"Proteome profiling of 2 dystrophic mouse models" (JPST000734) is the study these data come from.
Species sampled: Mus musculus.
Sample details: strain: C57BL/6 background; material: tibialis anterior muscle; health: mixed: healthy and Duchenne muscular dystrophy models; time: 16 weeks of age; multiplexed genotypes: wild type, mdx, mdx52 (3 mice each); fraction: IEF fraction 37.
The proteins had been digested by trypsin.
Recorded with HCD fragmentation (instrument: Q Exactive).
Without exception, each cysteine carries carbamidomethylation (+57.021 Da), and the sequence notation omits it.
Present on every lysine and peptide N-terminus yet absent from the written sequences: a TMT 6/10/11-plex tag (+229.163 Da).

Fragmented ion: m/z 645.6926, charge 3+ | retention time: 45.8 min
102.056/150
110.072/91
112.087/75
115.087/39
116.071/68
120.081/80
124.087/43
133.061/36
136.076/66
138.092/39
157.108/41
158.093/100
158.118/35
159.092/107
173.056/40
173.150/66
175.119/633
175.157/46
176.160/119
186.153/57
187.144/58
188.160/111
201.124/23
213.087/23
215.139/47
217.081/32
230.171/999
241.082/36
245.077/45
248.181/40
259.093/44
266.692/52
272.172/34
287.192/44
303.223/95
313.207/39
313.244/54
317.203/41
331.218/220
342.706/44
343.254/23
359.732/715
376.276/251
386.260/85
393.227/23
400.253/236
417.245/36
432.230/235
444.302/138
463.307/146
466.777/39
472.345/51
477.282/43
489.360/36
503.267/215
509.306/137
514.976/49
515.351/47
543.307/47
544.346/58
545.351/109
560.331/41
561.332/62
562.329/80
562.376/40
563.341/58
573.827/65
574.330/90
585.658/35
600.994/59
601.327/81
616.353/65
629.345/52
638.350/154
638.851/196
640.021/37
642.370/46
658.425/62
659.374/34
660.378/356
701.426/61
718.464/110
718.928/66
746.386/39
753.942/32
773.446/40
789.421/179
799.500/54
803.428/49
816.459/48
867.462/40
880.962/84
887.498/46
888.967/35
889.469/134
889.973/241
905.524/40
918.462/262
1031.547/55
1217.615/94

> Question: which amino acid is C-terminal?
R, arginine.

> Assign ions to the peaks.
mz,ion
175.119,y_1
266.692,y_2++
359.732,y_3++
417.245,y_4++
509.306,y_6++
573.827,y_7++
638.350,y_8++
746.386,y_10++
331.218,b_1
444.302,b_2
545.351,b_3
660.378,b_4
789.421,b_5
918.462,b_6
1031.547,b_7
1217.615,b_9
157.108,y_1-H2O
158.093,y_1-NH3
515.351,y_2-NH3
701.426,y_3-NH3
816.459,y_4-NH3
887.498,y_5-NH3
629.345,y_8-H2O++
642.370,b_4-H2O
303.223,a_1
640.021,prec-NH3+++
187.144,int. LT-CO
215.139,int. LT
217.081,int. TD
241.082,int. EE-H2O
245.077,int. DE
259.093,int. EE
544.346,int. WK
659.374,int. DWK
102.056,Imm-E
112.087,Imm-R-NH3
159.092,Imm-W
230.171,intact tag
574.330,y_7++ iso1
638.851,y_8++ iso1

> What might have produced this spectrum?
TLTDEELADWKR
Confidence: firm, 99%

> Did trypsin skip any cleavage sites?
No cut occurred after K11, so the count is 1.

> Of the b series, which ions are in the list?
b1, b2, b3, b4, b5, b6, b7 and b9.